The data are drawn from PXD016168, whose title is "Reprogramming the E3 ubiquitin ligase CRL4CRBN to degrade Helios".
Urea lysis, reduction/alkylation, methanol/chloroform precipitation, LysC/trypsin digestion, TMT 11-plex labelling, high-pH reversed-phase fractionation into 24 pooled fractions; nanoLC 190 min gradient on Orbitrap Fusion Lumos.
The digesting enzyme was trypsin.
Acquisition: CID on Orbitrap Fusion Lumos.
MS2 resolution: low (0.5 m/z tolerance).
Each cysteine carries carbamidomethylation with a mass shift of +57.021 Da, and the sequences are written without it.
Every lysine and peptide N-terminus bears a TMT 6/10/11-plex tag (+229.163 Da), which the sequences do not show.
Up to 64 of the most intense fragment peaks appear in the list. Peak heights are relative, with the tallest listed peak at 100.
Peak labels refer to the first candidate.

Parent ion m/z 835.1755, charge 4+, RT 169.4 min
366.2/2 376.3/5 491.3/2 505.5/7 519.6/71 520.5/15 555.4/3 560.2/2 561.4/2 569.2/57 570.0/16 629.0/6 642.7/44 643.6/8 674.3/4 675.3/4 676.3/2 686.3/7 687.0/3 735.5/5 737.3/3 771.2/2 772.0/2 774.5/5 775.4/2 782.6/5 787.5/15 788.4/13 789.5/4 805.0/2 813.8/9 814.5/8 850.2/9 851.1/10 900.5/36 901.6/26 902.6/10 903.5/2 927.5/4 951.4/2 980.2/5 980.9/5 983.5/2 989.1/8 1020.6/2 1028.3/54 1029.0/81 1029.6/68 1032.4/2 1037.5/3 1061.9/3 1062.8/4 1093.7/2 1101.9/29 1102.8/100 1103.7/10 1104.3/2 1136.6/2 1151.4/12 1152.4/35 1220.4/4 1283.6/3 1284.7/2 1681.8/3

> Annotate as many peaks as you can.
{"y1": 376.3, "y2": 491.3, "b7^2+": 519.6, "b8^2+": 569.2, "b9^2+": 642.7, "b4": 674.3, "y5": 774.5, "y5 M+1": 775.4, "b5": 787.5, "y19^3+": 813.8, "y13^2+": 850.2, "y20^3+": 851.1, "b6": 900.5, "b6 M+1": 901.6, "y16^2+": 1028.3, "b7": 1037.5, "y17^2+": 1101.9, "b8": 1136.6, "y18^2+": 1151.4, "b9": 1283.6, "b9 M+1": 1284.7, "y13-17": 1681.8}

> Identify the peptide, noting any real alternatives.
DSELLIHVFPCVPERPGMPCPGEDK - near certain